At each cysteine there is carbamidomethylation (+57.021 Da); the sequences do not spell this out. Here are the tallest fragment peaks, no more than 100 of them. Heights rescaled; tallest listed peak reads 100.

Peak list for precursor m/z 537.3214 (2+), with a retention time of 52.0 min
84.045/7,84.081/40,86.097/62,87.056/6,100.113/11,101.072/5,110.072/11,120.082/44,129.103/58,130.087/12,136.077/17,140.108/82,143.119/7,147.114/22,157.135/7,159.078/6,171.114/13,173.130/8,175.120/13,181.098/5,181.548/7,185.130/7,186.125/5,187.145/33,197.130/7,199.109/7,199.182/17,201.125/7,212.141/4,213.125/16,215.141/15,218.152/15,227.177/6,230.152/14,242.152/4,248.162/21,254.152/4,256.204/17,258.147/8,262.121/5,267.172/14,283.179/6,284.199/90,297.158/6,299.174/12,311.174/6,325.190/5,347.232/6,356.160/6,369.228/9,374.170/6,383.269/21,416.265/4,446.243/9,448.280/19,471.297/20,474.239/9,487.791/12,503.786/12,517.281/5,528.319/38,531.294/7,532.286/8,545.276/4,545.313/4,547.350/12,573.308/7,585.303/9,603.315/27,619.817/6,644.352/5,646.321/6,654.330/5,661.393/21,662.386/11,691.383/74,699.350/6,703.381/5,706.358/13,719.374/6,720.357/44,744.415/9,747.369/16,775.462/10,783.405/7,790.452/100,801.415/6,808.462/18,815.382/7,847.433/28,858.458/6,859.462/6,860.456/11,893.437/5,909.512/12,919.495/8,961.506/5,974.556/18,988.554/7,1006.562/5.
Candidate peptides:
1. VK[Propionyl]VYGPGVAK, probable
Elemental formula: C51H84N12O13
Calculated mass: 1072.6281 Da
Precursor error: +0.2 ppm
Backbone bonds with an ion: 7 of 9
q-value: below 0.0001
Taxon: Homo sapiens
Neutral mass: 1072.628 Da
Peak assignments: immonium K-NH3 (84.081); y1-H2O+ (129.103); y1-NH3+ (130.087); immonium Y (136.077); y1+ (147.114); y2-NH3+ (201.125); y2+ (218.152); int. PGV (254.152); a2+ (256.204); b2-NH3+ (267.172); b2+ (284.199); int. GPGV (311.174); int. PGVA (325.190); b3+ (383.269); y5+ (471.297); y9++ (487.791); y6+ (528.319); y7+ (691.383); y8+ (790.452)

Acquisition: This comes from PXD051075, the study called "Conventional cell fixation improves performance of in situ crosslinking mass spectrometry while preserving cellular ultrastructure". The study's record names Escherichia coli and Homo sapiens. Recorded for this sample: strain: A549; material: cells; treatment: 4% formaldehyde fixation; dose: 1 mM labeling reagent; time: 30 min labeling; medium: Ham's F-12K with 10% FBS. Digest: trypsin. Instrument used: Orbitrap Eclipse. Fragmentation used: HCD.